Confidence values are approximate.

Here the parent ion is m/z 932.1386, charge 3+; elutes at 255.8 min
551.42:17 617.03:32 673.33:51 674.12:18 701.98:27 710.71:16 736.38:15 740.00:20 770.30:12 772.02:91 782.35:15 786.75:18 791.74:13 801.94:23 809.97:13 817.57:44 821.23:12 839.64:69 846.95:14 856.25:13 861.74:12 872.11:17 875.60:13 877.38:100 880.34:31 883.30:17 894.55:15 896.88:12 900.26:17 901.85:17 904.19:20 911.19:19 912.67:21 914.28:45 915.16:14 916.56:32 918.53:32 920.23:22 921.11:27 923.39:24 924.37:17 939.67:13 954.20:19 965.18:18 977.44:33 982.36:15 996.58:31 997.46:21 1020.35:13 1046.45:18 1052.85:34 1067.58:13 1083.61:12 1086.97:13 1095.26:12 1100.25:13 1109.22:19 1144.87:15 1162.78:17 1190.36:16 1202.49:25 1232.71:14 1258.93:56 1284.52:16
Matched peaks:
  701.98 b11^2+
  817.57 b13^2+
  1052.85 b17^2+
  1109.22 b18^2+
  1144.87 b19^2+
  1258.93 b21^2+
  1232.71 y11 or b9
First choice: (+229.16)-GQPFDPTFLIGC(+57.02)APC(+57.02)NVIADILF
Est. probability: 0.60
Measured neutral mass: 2793.394 Da

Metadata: The sample was sourced from Rattus norvegicus. Experimental condition: strain: Han Wistar (RjHan:WI); time: 12 weeks on diet; diet: CDAA and CSAA animals mixed in one TMT plex. The digest was prepared with trypsin. The fragmentation method was CID, and the measurements were made on Orbitrap Fusion Lumos. The fragment scans are low resolution (about ±0.5 m/z).